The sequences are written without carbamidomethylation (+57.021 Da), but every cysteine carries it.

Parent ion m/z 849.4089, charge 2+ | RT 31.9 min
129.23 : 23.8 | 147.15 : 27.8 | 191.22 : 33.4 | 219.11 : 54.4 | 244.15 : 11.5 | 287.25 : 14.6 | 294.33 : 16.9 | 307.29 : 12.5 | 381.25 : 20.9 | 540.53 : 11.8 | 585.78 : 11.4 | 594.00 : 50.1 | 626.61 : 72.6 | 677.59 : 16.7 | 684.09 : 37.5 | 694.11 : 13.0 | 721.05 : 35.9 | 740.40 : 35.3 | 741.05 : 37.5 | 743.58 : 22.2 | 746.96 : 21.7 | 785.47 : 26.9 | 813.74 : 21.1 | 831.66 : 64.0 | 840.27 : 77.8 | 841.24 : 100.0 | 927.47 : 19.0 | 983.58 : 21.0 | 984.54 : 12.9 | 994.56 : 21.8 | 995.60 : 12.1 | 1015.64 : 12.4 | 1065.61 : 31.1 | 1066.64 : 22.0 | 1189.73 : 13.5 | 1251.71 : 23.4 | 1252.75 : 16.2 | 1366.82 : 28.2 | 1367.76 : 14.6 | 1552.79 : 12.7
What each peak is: y1-H2O at 129.23; y1 at 147.15; a2 at 191.22; b2 at 219.11; y2 at 294.33; y3 at 381.25; y11^2 at 626.61; y12^2 at 684.09; y13^2 at 740.40; p-H2O^2 at 840.27; y8 at 994.56; y8 13C at 995.60; y9 at 1065.61; y9 13C at 1066.64; b11 at 1189.73; y11 at 1251.71; y11 13C at 1252.75; y12 at 1366.82; y12 13C at 1367.76
Candidate: AFLDGEADKNQQSFK
ID confidence: almost certain
PTMs: none | Molecular formula: C74H112N20O26 | Matched intensity: 52% | Bond coverage: 9 of 14 | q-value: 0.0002 | Source protein: Indole-3-acetic acid-amido synthetase GH3.17 (GH3.17, Q9FZ87) | Position in protein: 47-61 | Measured neutral mass: 1696.803 Da | Stretches of unproven order: A1-F2, G5-E6, D8-Q11

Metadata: Sample organism: Arabidopsis thaliana. Experimental condition: material: seedlings; time: 10 days old. Digestion: trypsin. Spectra were acquired on Orbitrap Fusion. Fragment m/z values are accurate only to about 0.5.